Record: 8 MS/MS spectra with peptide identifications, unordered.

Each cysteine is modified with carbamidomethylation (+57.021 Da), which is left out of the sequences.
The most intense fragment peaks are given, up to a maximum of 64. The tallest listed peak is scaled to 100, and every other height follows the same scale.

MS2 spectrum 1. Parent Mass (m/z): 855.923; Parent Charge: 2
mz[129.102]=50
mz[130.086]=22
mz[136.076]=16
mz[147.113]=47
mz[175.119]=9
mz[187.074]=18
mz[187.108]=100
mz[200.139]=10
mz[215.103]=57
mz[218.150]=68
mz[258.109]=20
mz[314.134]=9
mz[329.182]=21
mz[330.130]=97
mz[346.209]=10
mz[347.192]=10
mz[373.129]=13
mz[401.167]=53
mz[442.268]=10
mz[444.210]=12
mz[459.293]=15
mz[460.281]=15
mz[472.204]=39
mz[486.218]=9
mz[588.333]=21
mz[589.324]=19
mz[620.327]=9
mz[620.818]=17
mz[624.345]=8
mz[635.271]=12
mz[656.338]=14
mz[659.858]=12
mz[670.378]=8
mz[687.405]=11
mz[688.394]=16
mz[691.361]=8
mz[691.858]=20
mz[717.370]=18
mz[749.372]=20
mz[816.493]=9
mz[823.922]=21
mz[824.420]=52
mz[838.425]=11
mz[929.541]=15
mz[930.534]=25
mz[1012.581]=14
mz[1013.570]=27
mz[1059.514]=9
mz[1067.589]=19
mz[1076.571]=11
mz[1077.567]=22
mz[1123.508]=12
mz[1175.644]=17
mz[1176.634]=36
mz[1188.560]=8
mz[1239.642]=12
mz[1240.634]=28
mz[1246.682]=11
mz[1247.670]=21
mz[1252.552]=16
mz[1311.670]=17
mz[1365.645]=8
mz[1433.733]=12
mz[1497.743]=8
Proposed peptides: {"DVDAAYM(+15.99)NKVELQAK": "99%"}
PTMs: oxidation on M7
Calculated mass: 1709.8294 Da
Ion assignments:
| m/z | ion |
|---|---|
| 129.10 | y1-H2O |
| 130.09 | y1-NH3 |
| 136.08 | Y immonium |
| 147.11 | y1 |
| 187.11 | a2 |
| 200.14 | y2-H2O |
| 215.10 | b2 |
| 218.15 | y2 |
| 258.11 | int. DAA |
| 329.18 | y3-NH3 |
| 330.13 | b3 |
| 346.21 | y3 |
| 401.17 | b4 |
| 442.27 | y4-NH3 |
| 444.21 | a5 |
| 459.29 | y4 |
| 472.20 | b5 |
| 588.33 | y5 |
| 620.33 | y10^2+ |
| 635.27 | b6 |
| 670.38 | y6-NH3 |
| 687.41 | y6 |
| 691.36 | y12^2+ |
| 823.92 | parent-CH4SO^2+ |
| 929.54 | y8 |
| 1012.58 | y9-CH4SO |
| 1059.51 | b10-CH4SO |
| 1076.57 | y9 |
| 1123.51 | b10 |
| 1175.64 | y10-CH4SO |
| 1188.56 | b11-CH4SO |
| 1239.64 | y10 |
| 1246.68 | y11-CH4SO |
| 1252.55 | b11 |
| 1365.65 | b12 |

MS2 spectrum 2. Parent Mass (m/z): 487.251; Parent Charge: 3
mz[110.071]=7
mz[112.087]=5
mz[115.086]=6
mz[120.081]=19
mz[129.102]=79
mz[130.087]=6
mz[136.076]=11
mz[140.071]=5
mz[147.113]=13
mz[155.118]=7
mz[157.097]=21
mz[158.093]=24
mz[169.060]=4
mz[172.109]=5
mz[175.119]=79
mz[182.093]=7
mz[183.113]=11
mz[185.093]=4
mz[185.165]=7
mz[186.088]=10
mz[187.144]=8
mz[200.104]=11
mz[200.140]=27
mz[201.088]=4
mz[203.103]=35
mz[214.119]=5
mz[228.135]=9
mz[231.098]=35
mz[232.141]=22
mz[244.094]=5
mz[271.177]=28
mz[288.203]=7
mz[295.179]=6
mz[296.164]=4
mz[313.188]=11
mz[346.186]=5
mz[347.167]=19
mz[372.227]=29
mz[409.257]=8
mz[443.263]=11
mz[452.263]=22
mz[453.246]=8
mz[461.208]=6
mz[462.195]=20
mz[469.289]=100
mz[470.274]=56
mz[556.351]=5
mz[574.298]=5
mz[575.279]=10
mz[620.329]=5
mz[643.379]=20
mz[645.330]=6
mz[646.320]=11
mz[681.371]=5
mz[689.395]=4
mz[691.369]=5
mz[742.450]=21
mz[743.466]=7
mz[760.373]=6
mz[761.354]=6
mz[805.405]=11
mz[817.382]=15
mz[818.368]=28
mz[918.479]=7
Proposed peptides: {"NLNAELNASKEEK": "90%"}
PTMs: none
Calculated mass: 1458.7314 Da
Source protein: Isoform 3 of Dystonin (DST, Q03001-3)
Position in protein: 1683-1695
Ion assignments:
| m/z | ion |
|---|---|
| 129.10 | y1-H2O |
| 130.09 | y1-NH3 |
| 147.11 | y1 |
| 200.14 | a2 |
| 203.10 | y3^2+ |
| 228.14 | b2 |
| 346.19 | y6^2+ |
| 620.33 | y5 |
| 691.37 | y6 |
| 805.41 | y7 |

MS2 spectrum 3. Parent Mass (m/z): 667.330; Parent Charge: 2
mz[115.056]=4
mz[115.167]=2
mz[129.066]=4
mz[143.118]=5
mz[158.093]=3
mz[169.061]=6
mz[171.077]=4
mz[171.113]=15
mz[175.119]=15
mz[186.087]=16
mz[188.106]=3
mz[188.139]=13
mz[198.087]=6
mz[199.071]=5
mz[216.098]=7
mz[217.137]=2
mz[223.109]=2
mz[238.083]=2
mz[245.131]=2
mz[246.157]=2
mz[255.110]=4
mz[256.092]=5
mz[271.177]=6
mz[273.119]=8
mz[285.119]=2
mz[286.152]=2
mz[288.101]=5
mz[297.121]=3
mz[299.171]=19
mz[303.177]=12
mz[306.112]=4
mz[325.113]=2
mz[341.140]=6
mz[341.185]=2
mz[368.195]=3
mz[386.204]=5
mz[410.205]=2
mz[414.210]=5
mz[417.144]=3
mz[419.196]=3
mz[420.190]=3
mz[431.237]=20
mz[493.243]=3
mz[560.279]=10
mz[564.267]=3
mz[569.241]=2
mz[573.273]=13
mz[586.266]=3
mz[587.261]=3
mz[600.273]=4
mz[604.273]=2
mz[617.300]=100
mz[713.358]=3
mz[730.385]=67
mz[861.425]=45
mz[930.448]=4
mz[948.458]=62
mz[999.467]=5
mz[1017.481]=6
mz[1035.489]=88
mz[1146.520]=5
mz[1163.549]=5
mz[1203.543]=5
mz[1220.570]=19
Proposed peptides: {"LGQSSMLGEQGAR": "99%"}
PTMs: none
Calculated mass: 1332.6456 Da
Source protein: Laminin subunit beta-3 (LAMB3, Q13751)
Position in protein: 1092-1104
Ion assignments:
| m/z | ion |
|---|---|
| 129.07 | int. GA |
| 143.12 | a2 |
| 158.09 | y1-NH3 |
| 171.11 | b2 |
| 175.12 | y1 |
| 186.09 | int. GQ |
| 198.09 | int. QS-H2O |
| 216.10 | int. QS |
| 217.14 | int. ML-CO |
| 245.13 | int. ML |
| 246.16 | y2 |
| 255.11 | int. GQS-H2O |
| 271.18 | a3 |
| 273.12 | int. GQS |
| 286.15 | y3-NH3 |
| 288.10 | int. SSM-H2O |
| 299.17 | b3 |
| 303.18 | y3 |
| 306.11 | int. SSM |
| 368.20 | b4-H2O |
| 386.20 | b4 |
| 414.21 | y4-NH3 |
| 419.20 | int. SSML |
| 431.24 | y4 |
| 560.28 | y5 |
| 573.27 | y11-H2O^2+ |
| 586.27 | b6-H2O |
| 600.27 | y6-NH3 |
| 604.27 | b6 |
| 617.30 | y6 |
| 713.36 | y7-NH3 |
| 730.39 | y7 |
| 861.43 | y8 |
| 930.45 | y9-H2O |
| 948.46 | y9 |
| 1017.48 | y10-H2O |
| 1035.49 | y10 |
| 1146.52 | y11-NH3 |
| 1163.55 | y11 |
| 1203.54 | y12-NH3 |
| 1220.57 | y12 |

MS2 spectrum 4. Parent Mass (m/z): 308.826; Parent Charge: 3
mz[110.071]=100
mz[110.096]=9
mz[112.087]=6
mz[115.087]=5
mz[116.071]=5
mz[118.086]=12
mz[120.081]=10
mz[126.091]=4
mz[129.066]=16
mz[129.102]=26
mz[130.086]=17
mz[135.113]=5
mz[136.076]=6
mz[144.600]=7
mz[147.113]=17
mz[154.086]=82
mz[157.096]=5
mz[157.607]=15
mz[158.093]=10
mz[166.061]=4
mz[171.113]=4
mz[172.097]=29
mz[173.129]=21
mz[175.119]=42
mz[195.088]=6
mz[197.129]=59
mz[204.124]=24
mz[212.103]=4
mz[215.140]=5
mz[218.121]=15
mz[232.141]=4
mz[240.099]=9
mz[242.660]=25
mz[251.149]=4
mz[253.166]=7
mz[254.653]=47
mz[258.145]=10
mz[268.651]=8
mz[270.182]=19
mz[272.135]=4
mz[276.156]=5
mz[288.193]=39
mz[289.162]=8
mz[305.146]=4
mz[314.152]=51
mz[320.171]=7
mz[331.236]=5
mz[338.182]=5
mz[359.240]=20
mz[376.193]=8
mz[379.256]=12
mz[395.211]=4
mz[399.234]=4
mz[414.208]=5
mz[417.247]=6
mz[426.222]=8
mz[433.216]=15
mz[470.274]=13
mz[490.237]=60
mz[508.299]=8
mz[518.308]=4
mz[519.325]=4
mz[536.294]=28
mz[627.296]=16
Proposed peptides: {"IGDFGLM(+15.99)R": "85%"}
PTMs: oxidation on M7
Calculated mass: 923.4535 Da
Source protein: Activated CDC42 kinase 1 (TNK2, Q07912)
Position in protein: 268-275
Ion assignments:
| m/z | ion |
|---|---|
| 112.09 | R-NH3 immonium |
| 120.08 | F immonium |
| 158.09 | y1-NH3 |
| 171.11 | b2 |
| 175.12 | y1 |
| 218.12 | y3^2+ |
| 258.15 | a3 |
| 320.17 | y5^2+ |
| 433.22 | b4 |
| 490.24 | b5 |

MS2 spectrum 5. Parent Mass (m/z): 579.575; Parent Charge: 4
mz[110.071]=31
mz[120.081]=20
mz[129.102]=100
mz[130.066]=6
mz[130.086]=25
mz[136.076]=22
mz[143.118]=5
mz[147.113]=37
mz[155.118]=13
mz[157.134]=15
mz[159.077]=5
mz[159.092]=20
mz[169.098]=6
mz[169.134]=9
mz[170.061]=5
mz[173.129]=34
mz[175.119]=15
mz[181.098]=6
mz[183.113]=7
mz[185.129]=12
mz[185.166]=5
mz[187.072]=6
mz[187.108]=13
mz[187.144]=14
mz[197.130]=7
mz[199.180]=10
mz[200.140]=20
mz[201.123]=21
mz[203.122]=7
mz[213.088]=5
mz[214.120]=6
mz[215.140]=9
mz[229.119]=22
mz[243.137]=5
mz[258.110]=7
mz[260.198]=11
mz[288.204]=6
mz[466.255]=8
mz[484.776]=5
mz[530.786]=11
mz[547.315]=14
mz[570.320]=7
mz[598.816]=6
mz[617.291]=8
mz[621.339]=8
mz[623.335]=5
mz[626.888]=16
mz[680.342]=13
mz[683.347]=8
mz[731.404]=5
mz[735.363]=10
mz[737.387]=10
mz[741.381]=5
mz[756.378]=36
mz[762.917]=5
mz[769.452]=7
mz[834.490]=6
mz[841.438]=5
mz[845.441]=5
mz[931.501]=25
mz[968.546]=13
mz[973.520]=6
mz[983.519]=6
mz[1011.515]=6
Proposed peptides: {"AIKHTIAVVWGGVNIPHSPYR": "90%"}
PTMs: none
Calculated mass: 2314.2699 Da
Source protein: Filamin-B (FLNB, O75369)
Position in protein: 713-733
Ion assignments:
| m/z | ion |
|---|---|
| 110.07 | H immonium |
| 136.08 | Y immonium |
| 157.13 | a2 |
| 159.09 | W immonium |
| 175.12 | y1 |
| 185.13 | b2 |
| 214.12 | int. GGV |
| 598.82 | y11^2+ |
| 683.35 | y12-NH3^2+ |
| 741.38 | y13^2+ |
| 756.38 | y6 |
| 983.52 | y8 |

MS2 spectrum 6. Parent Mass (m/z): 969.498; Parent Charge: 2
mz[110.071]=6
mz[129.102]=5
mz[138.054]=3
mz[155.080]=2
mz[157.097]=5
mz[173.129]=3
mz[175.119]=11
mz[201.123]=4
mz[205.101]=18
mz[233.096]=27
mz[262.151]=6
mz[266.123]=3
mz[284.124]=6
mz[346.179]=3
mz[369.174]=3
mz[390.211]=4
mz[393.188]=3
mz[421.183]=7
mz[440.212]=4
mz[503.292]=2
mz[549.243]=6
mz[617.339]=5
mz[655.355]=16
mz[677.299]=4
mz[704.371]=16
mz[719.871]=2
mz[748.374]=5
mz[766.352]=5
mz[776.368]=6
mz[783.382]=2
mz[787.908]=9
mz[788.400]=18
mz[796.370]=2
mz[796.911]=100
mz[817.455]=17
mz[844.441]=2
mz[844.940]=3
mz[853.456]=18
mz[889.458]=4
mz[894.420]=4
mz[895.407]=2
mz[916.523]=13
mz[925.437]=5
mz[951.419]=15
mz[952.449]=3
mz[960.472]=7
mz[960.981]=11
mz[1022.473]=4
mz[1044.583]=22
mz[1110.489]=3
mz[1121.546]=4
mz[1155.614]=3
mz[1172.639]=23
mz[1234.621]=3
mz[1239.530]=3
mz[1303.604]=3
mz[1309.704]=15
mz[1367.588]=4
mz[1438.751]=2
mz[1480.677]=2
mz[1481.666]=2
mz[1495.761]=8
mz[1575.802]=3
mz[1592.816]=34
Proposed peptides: {"TMLPGEHQQVLSNLQSR": "99%"}
PTMs: none
Calculated mass: 1936.9789 Da
Source protein: Dystonin (DST, Q03001)
Position in protein: 999-1015
Ion assignments:
| m/z | ion |
|---|---|
| 110.07 | H immonium |
| 155.08 | int. PG |
| 173.13 | int. LS-CO |
| 175.12 | y1 |
| 201.12 | int. LS |
| 205.10 | a2 |
| 233.10 | b2 |
| 262.15 | y2 |
| 266.12 | int. HQ |
| 284.12 | int. PGE |
| 346.18 | b3 |
| 390.21 | y3 |
| 421.18 | int. PGEH |
| 503.29 | y4 |
| 549.24 | int. PGEHQ |
| 617.34 | y5 |
| 655.36 | y11^2+ |
| 677.30 | int. PGEHQQ |
| 704.37 | y6 |
| 719.87 | y12^2+ |
| 766.35 | b7 |
| 787.91 | y14-H2O^2+ |
| 788.40 | y14-NH3^2+ |
| 796.91 | y14^2+ |
| 817.46 | y7 |
| 844.44 | y15-H2O^2+ |
| 844.94 | y15-NH3^2+ |
| 853.46 | y15^2+ |
| 894.42 | b8 |
| 916.52 | y8 |
| 960.98 | parent-NH3^2+ |
| 1022.47 | b9 |
| 1044.58 | y9 |
| 1121.55 | b10 |
| 1155.61 | y10-NH3 |
| 1172.64 | y10 |
| 1234.62 | b11 |
| 1309.70 | y11 |
| 1438.75 | y12 |
| 1495.76 | y13 |
| 1575.80 | y14-NH3 |
| 1592.82 | y14 |

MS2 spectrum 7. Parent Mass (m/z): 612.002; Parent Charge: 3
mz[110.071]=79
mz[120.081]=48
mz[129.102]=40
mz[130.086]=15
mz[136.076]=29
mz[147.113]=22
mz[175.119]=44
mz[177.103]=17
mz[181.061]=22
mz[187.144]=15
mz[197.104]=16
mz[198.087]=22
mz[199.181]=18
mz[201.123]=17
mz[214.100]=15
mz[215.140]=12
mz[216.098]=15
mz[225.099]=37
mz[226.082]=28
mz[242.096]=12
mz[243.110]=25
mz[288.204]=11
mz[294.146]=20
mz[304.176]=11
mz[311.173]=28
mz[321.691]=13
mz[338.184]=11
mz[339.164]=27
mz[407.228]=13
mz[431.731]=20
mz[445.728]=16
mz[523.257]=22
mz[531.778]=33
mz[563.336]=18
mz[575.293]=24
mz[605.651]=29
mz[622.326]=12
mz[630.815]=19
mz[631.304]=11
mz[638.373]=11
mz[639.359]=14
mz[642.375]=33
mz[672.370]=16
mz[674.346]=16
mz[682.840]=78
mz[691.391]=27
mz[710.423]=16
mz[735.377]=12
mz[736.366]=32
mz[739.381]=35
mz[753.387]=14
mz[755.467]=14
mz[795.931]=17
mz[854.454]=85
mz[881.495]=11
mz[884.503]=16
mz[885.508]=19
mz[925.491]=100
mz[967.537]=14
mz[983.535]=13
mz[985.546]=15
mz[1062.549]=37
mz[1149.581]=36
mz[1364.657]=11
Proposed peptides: {"FRPLQLETINVTM(+15.99)AGK": "99%"}
PTMs: oxidation on M13
Calculated mass: 1832.9819 Da
Source protein: ATP-dependent DNA helicase Q1 (RECQL, P46063)
Position in protein: 92-107
Ion assignments:
| m/z | ion |
|---|---|
| 120.08 | F immonium |
| 129.10 | y1-H2O |
| 130.09 | y1-NH3 |
| 147.11 | y1 |
| 304.18 | b2 |
| 321.69 | b5^2+ |
| 523.26 | y5 |
| 622.33 | y6 |
| 642.38 | b5 |
| 672.37 | y7-CH4SO |
| 736.37 | y7 |
| 755.47 | b6 |
| 884.50 | b7 |
| 967.54 | b8-H2O |
| 985.55 | b8 |

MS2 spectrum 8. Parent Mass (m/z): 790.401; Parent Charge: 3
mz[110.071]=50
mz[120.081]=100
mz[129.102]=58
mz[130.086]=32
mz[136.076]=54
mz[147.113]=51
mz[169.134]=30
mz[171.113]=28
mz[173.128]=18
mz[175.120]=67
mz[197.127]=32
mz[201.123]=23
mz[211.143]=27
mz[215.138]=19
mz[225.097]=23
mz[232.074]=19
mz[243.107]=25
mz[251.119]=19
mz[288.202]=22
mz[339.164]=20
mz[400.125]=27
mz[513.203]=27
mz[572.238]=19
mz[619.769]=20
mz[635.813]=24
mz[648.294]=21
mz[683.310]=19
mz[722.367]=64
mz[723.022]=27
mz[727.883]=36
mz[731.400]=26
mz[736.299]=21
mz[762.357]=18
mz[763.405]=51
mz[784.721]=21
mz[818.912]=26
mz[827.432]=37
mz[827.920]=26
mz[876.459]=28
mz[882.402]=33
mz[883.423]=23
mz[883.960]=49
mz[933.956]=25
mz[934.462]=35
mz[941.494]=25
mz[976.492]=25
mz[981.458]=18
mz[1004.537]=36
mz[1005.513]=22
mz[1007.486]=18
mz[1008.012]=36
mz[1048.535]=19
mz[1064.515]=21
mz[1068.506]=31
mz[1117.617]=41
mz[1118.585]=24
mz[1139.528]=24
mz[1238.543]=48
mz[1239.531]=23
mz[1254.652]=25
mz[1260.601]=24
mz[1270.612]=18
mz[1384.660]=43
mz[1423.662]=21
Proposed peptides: {"QNLFTTWSHHLQQANIQFR": "90%"}
PTMs: none
Calculated mass: 2368.1825 Da
Source protein: Cytoplasmic dynein 1 heavy chain 1 (DYNC1H1, Q14204)
Position in protein: 3526-3544
Ion assignments:
| m/z | ion |
|---|---|
| 110.07 | H immonium |
| 120.08 | F immonium |
| 175.12 | y1 |
| 225.10 | b2-H2O |
| 243.11 | b2 |
| 339.16 | b3-NH3 |
| 784.72 | parent-NH3^3+ |
| 876.46 | y7 |
| 883.42 | y14^2+ |
| 933.96 | y15^2+ |
| 934.46 | y15^2+ M+1 |
| 1004.54 | y8 |
| 1007.49 | y16^2+ |
| 1117.62 | y9 |
| 1254.65 | y10 |

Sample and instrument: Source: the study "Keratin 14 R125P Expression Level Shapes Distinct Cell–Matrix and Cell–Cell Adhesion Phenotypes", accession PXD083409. In terms of species, the sample is from Homo sapiens. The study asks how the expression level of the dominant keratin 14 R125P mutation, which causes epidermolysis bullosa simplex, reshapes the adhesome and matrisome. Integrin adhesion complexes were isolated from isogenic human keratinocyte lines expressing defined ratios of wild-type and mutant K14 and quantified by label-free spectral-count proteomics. Protease: trypsin. Note that the instrument was Q Exactive HF.